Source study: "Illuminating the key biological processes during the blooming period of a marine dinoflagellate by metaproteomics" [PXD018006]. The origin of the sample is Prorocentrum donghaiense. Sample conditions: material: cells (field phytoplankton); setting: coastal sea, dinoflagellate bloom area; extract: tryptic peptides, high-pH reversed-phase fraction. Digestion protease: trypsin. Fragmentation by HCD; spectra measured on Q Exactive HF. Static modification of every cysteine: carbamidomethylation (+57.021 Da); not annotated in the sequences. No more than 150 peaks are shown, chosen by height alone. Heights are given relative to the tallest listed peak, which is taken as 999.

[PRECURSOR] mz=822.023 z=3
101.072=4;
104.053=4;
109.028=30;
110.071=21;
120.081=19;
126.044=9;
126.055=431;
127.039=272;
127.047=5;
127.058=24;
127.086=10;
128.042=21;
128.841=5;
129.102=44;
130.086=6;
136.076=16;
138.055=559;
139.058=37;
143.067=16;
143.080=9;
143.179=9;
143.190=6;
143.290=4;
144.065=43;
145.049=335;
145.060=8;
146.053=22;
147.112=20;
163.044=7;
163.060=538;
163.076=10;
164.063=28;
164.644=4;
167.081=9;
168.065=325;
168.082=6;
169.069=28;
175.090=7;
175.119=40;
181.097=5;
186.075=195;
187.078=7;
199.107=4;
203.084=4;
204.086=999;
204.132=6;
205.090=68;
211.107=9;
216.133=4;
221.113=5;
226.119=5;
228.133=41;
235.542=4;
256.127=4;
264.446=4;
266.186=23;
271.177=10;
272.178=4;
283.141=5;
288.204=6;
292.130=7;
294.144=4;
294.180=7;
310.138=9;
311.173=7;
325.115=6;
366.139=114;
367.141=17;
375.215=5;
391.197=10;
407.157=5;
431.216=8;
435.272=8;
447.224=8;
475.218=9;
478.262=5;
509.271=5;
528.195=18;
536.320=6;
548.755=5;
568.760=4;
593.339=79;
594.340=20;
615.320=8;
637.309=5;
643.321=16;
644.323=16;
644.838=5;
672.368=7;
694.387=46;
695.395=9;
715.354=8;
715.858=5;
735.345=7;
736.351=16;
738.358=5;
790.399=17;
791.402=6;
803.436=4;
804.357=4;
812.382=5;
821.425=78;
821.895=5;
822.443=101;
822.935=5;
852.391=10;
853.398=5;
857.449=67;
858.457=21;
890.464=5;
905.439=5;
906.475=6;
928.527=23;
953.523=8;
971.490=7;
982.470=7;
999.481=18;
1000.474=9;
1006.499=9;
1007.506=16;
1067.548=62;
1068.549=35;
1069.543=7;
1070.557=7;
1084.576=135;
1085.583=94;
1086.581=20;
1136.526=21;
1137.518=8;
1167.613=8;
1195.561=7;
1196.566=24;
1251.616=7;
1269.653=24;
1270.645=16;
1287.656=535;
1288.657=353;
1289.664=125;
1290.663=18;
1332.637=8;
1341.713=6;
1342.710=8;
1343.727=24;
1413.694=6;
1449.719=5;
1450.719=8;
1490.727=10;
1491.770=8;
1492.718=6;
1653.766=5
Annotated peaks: 120.08 -> imm. F, 136.08 -> imm. Y, 138.06 -> ox HexNAc fragment, 139.06 -> ox HexNAc fragment iso1, 144.07 -> ox HexNAc fragment, 168.07 -> ox HexNAc-2H2O, 169.07 -> ox HexNAc-2H2O iso1, 175.12 -> y1, 186.08 -> ox HexNAc-H2O, 187.08 -> ox HexNAc-H2O iso1, 204.09 -> ox HexNAc, 205.09 -> ox HexNAc iso1, 228.13 -> b2, 366.14 -> ox HexHexNAc, 367.14 -> ox HexHexNAc iso1, 528.20 -> ox Hex2HexNAc, 593.34 -> y5, 594.34 -> y5 iso1, 694.39 -> y6, 695.40 -> y6 iso1, 857.45 -> y7, 858.46 -> y7 iso1, 1084.58 -> Y0, 1085.58 -> Y0 iso1, 1086.58 -> Y0 iso2, 1287.66 -> Y1, 1288.66 -> Y1 iso1, 1289.66 -> Y1 iso2, 1290.66 -> Y1 iso3
Best match: LN(HexNAc2Hex6)YTGTFIR via the M+1 peak (highly likely)
Mods: an N-glycan of composition HexNAc2Hex6 on N2 | Explained intensity: 58%